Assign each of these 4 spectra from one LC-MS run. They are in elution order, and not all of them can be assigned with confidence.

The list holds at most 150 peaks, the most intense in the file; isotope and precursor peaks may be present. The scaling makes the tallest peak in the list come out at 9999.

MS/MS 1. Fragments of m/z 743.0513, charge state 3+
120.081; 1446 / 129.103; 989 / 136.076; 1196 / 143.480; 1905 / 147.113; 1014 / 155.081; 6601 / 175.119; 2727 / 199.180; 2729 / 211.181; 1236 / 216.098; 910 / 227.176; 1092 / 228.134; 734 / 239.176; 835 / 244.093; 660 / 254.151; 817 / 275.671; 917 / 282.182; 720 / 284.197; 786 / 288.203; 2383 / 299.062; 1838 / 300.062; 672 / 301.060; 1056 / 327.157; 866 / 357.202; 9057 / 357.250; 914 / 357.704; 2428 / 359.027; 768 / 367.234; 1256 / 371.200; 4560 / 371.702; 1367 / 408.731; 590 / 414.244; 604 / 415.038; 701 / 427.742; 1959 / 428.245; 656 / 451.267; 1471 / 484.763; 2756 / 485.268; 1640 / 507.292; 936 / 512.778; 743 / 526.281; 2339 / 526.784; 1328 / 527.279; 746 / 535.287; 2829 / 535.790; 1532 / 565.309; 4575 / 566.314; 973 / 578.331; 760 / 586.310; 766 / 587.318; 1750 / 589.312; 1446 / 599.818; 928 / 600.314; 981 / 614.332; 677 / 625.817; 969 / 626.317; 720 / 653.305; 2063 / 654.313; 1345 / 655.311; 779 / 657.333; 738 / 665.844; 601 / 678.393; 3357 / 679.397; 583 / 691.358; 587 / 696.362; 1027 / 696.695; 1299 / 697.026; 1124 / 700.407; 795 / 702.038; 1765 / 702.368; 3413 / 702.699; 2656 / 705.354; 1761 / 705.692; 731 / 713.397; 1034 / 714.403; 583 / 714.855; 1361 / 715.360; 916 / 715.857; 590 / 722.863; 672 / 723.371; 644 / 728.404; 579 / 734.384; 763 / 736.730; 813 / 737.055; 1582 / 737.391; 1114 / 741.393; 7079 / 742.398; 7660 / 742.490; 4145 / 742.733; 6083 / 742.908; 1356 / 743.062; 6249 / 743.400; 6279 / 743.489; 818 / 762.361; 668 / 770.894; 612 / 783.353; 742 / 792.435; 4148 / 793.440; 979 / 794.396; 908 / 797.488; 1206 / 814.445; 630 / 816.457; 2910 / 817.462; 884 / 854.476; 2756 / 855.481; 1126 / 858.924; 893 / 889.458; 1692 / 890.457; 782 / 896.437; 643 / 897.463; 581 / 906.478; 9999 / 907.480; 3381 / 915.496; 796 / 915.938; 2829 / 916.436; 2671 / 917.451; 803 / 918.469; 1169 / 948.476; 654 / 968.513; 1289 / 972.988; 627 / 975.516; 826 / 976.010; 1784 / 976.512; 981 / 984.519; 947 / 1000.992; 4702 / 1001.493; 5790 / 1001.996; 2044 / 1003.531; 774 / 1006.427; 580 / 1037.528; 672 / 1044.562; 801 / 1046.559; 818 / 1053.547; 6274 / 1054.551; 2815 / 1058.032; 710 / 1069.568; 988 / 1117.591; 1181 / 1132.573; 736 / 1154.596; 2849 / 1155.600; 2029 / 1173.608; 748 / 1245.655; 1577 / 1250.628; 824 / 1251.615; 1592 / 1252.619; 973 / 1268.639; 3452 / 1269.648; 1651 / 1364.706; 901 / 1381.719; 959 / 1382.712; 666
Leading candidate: ILGLNED[Carbamidomethyl]EIEEVPSKTDLR
Certainty: very low
Also possible: ILGLNEDE[Carbamidomethyl]IEEVPSKTDLR (very low)
These differ only in where the modification sits.
Peak identities, taking the likeliest candidate: 175.119 [y1 +R]; 288.203 [y2 +L]; 816.457 [y7]; 408.731 [y7(2+)]; 1044.562 [y9 +EV]; 1173.608 [y10 +E]; 794.396 [y13(2+) +D[Carbamidomethyl]EI]; 858.924 [y14(2+) +E]; 915.938 [y15(2+) +N]; 1000.992 [y17(2+) +GL]; 705.354 [y18(3+) +L]; 227.176 [b2 +IL]; 284.197 [b3 +G]; 199.180 [a2]; 737.055 [precursor-H2O(3+)]; 705.692 [y18(3+) 13C]; 737.391 [precursor-H2O(3+) 13C]; 817.462 [y7 13C]; 916.436 [y15(2+) 13C]; 1001.493 [y17(2+) 13C]; 1001.996 [y17(2+) 13C2]

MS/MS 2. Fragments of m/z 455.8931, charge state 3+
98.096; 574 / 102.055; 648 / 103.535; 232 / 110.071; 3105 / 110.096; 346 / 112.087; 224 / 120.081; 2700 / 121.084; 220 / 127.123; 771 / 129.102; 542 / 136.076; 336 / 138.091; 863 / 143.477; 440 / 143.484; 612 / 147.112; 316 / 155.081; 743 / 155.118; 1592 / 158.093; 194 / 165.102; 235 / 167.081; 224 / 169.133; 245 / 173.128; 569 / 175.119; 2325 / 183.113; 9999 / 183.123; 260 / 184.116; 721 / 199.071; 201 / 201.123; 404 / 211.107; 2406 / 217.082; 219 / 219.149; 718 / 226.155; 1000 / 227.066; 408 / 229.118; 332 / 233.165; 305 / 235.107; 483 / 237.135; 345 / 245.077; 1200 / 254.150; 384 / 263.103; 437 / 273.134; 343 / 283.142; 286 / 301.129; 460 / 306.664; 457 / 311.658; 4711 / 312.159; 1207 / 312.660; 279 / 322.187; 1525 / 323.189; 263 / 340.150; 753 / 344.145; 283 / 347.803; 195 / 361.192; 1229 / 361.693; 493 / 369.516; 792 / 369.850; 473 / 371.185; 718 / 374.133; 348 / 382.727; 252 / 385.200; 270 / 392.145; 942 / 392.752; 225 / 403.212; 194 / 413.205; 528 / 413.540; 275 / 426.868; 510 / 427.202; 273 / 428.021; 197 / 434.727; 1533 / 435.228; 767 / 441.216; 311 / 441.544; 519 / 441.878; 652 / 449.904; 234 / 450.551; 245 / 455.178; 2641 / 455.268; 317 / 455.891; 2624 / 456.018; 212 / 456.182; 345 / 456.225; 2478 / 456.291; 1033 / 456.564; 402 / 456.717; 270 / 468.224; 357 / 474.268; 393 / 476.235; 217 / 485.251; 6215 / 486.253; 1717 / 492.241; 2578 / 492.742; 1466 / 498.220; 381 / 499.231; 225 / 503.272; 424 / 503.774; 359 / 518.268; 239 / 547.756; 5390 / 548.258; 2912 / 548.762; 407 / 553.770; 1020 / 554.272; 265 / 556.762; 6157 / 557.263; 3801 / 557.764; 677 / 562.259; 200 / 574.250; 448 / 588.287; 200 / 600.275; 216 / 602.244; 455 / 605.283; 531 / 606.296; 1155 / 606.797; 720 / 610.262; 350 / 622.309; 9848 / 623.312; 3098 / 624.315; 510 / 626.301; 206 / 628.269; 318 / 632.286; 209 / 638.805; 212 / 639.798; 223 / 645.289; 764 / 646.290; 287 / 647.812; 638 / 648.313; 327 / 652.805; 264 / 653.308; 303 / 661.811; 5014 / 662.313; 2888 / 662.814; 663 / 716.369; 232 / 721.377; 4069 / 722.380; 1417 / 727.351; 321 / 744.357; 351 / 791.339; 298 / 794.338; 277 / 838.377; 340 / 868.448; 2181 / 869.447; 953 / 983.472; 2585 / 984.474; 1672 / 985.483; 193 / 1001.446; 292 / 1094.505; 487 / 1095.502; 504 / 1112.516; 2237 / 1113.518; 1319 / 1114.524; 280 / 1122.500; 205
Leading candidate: AT[Dehydrated]VEDFVHYFR
Certainty: high
Also possible: -
Calculated mass: 1364.6513 Da; Intensity explained: 76%; Taxon: Caenorhabditis elegans
Peak identities: 175.119 [y1 +R]; 322.187 [y2 +F]; 485.251 [y3 +Y]; 622.309 [y4 +H]; 311.658 [y4(2+)]; 721.377 [y5 +V]; 361.192 [y5(2+)]; 868.448 [y6 +F]; 434.727 [y6(2+)]; 983.472 [y7 +D]; 492.241 [y7(2+)]; 1112.516 [y8 +E]; 556.762 [y8(2+)]; 606.296 [y9(2+) +V]; 647.812 [y10(2+) +T[Dehydrated]]; 155.081 [b2 +AT[Dehydrated]]; 254.150 [b3 +V]; 498.220 [b5 +ED]; 645.289 [b6 +F]; 744.357 [b7 +V]; 441.216 [b8(2+) +H]; 158.093 [y1-NH3]; 468.224 [y3-NH3]; 605.283 [y4-NH3]; 1094.505 [y8-H2O]; 547.756 [y8-H2O(2+)]; 638.805 [y10-H2O(2+)]; 226.155 [a3]; 455.891 [precursor(3+)]; 155.118 [int T[Dehydrated]V-CO]; 165.102 [int T[Dehydrated]V-H2O]; 183.113 [int T[Dehydrated]V]; 201.123 [int VE-CO]; 211.107 [int VE-H2O]; 217.082 [int ED-CO]; 227.066 [int ED-H2O]; 229.118 [int VE]; 235.107 [int DF-CO]; 237.135 [int VH]; 245.077 [int ED]; 263.103 [int DF]; 273.134 [int HY-CO]; 301.129 [int HY]; 344.145 [int VED]; 374.133 [int EDF-H2O]; 392.145 [int EDF]; 499.231 [int DFVH]; 102.055 [immonium E]; 110.071 [immonium H]; 112.087 [immonium R-NH3]; 120.081 [immonium F]; 136.076 [immonium Y]; 121.084 [immonium F 13C]; 184.116 [int T[Dehydrated]V 13C]; 312.159 [y4(2+) 13C]; 312.660 [y4(2+) 13C2]; 323.189 [y2 13C]; 361.693 [y5(2+) 13C]; 435.228 [y6(2+) 13C]; 456.225 [precursor(3+) 13C]; 486.253 [y3 13C]; 492.742 [y7(2+) 13C]; 548.258 [y8-H2O(2+) 13C]; 548.762 [y8-H2O(2+) 13C2]; 557.263 [y8(2+) 13C]; 557.764 [y8(2+) 13C2]; 606.797 [y9(2+) 13C]; 623.312 [y4 13C]; 624.315 [y4 13C2]; 646.290 [b6 13C]; 648.313 [y10(2+) 13C]; 722.380 [y5 13C]; 869.447 [y6 13C]; 984.474 [y7 13C]; 985.483 [y7 13C2]; 1095.502 [y8-H2O 13C]; 1113.518 [y8 13C]; 1114.524 [y8 13C2]

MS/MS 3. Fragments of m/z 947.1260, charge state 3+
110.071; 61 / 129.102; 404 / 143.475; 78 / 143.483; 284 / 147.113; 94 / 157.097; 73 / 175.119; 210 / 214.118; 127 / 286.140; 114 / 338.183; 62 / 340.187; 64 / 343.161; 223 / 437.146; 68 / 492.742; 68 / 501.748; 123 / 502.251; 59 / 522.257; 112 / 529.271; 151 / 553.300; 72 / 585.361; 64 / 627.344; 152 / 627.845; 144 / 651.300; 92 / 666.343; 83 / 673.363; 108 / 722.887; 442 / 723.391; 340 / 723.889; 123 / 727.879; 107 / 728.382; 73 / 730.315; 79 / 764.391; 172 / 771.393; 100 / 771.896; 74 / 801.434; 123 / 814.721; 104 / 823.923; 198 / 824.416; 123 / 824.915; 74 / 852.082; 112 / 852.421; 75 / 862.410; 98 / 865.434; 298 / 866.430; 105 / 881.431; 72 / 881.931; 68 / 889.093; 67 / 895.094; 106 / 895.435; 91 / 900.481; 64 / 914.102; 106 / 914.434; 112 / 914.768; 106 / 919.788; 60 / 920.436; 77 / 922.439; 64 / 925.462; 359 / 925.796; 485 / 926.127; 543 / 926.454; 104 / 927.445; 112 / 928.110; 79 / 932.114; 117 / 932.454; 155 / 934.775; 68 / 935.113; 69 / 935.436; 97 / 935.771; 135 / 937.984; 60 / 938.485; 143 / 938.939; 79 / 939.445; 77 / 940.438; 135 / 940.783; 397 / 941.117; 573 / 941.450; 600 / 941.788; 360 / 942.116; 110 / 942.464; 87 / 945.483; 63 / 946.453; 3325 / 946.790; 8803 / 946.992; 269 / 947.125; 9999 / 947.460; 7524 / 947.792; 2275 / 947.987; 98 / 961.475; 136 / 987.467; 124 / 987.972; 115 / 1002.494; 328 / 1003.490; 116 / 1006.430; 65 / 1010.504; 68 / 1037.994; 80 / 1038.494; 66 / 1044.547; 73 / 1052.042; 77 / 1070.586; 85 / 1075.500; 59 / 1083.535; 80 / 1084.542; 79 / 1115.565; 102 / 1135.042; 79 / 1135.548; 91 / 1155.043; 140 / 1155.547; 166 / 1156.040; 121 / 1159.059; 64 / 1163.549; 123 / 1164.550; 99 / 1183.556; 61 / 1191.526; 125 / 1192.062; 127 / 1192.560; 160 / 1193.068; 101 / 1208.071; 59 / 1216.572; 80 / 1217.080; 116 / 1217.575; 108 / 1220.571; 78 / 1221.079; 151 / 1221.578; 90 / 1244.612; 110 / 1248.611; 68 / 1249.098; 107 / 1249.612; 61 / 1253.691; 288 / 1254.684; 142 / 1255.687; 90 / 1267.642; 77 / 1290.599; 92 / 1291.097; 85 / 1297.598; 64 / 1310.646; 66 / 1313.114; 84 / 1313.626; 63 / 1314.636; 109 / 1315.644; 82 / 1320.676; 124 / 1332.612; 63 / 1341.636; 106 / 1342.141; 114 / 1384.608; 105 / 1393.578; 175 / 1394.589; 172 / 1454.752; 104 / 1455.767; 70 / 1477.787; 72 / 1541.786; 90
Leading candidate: unidentified

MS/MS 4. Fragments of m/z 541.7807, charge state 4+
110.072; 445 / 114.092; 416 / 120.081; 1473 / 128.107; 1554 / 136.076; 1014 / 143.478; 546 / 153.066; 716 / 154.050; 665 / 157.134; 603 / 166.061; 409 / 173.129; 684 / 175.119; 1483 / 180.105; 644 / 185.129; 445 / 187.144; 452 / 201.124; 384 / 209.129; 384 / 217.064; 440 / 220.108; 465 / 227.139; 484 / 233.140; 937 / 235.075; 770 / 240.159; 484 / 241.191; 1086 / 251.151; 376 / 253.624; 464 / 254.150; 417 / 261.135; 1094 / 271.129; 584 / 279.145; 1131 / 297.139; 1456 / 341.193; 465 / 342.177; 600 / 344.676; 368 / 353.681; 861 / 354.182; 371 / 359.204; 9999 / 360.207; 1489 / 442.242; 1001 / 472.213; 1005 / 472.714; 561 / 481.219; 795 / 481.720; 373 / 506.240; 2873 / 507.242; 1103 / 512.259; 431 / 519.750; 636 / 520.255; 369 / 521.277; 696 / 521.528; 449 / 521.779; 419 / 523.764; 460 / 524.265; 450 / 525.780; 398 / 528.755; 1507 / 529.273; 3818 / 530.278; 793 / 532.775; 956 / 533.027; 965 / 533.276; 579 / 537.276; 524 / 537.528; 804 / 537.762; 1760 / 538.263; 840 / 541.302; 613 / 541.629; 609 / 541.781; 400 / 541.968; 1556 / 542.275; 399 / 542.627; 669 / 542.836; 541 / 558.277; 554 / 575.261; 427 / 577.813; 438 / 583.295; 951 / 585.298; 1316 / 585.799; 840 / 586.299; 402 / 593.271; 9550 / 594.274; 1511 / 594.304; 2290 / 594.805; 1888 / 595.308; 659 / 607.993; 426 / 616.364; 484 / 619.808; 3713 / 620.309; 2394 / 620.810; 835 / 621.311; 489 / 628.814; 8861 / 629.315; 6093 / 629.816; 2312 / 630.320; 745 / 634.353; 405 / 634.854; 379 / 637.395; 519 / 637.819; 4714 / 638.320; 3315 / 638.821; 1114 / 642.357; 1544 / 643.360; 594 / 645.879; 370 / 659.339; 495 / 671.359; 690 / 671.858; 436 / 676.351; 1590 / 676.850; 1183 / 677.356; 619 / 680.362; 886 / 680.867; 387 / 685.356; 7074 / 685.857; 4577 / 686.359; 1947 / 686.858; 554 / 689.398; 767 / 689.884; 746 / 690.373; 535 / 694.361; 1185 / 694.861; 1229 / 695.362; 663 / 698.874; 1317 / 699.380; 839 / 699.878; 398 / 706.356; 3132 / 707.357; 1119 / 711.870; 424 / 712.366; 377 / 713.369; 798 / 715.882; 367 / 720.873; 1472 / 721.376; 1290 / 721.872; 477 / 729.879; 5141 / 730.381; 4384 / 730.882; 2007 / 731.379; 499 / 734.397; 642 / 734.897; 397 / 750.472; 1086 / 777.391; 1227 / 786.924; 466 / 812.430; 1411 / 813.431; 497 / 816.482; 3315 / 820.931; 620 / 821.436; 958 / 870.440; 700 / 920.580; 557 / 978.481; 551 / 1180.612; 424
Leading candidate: [Acetyl]-VHINGC[Carbamidomethyl]HTLLSLALSM[Oxidation]PSR
Certainty: high
Also possible: -
Calculated mass: 2163.0929 Da; Intensity explained: 70%; Taxon: Caenorhabditis elegans
Peak identities: 175.119 [y1 +R]; 359.204 [y3 +PS]; 180.105 [y3(2+)]; 506.240 [y4 +M[Oxidation]]; 253.624 [y4(2+)]; 593.271 [y5 +S]; 297.139 [y5(2+)]; 706.356 [y6 +L]; 353.681 [y6(2+)]; 777.391 [y7 +A]; 279.145 [b2 +[Acetyl]-VH]; 481.219 [b8(2+)]; 537.762 [b9(2+) +L]; 594.304 [b10(2+) +L]; 637.819 [b11(2+) +S]; 694.361 [b12(2+) +L]; 729.879 [b13(2+) +A]; 341.193 [y3-H2O]; 342.177 [y3-NH3]; 442.242 [y4-CH4SO]; 529.273 [y5-CH4SO]; 575.261 [y5-H2O]; 642.357 [y6-CH4SO]; 344.676 [y6-H2O(2+)]; 261.135 [b2-H2O]; 472.213 [b8-H2O(2+)]; 528.755 [b9-H2O(2+)]; 585.298 [b10-H2O(2+)]; 628.814 [b11-H2O(2+)]; 685.356 [b12-H2O(2+)]; 720.873 [b13-H2O(2+)]; 820.931 [b15-H2O(2+)]; 114.092 [a1]; 251.151 [a2]; 525.780 [precursor-CH4SO(4+)]; 537.276 [precursor-H2O(4+)]; 537.528 [precursor-NH3(4+)]; 541.781 [precursor(4+)]; 157.134 [int LA-CO]; 173.129 [int LS-CO]; 185.129 [int LA]; 201.124 [int LS]; 217.064 [int SM[Oxidation]-H2O]; 235.075 [int SM[Oxidation]]; 110.072 [immonium H]; 354.182 [y6(2+) 13C]; 360.207 [y3 13C]; 472.714 [b8-H2O(2+) 13C]; 481.720 [b8(2+) 13C]; 507.242 [y4 13C]; 530.278 [y5-CH4SO 13C]; 538.263 [b9(2+) 13C]; 585.799 [b10-H2O(2+) 13C]; 586.299 [b10-H2O(2+) 13C2]; 594.274 [y5 13C]; 594.805 [b10(2+) 13C]; 595.308 [b10(2+) 13C2]; 629.315 [b11-H2O(2+) 13C]; 629.816 [b11-H2O(2+) 13C2]; 630.320 [b11-H2O(2+) 13C3]; 638.320 [b11(2+) 13C]; 638.821 [b11(2+) 13C2]; 643.360 [y6-CH4SO 13C]; 685.857 [b12-H2O(2+) 13C]; 686.359 [b12-H2O(2+) 13C2]; 686.858 [b12-H2O(2+) 13C3]; 694.861 [b12(2+) 13C]; 695.362 [b12(2+) 13C2]; 707.357 [y6 13C]; 721.376 [b13-H2O(2+) 13C]; 721.872 [b13-H2O(2+) 13C2]; 730.381 [b13(2+) 13C]; 730.882 [b13(2+) 13C2]; 731.379 [b13(2+) 13C3]; 821.436 [b15-H2O(2+) 13C]

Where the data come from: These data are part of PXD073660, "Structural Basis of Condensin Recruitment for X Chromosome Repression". Biological source: Caenorhabditis elegans. Sample details: treatment: BS3 cross-linking; dose: 0.5 mM BS3; extract: in-gel trypsin digest of cross-linked bands. The protease used was trypsin. Spectrometer: Orbitrap Ascend.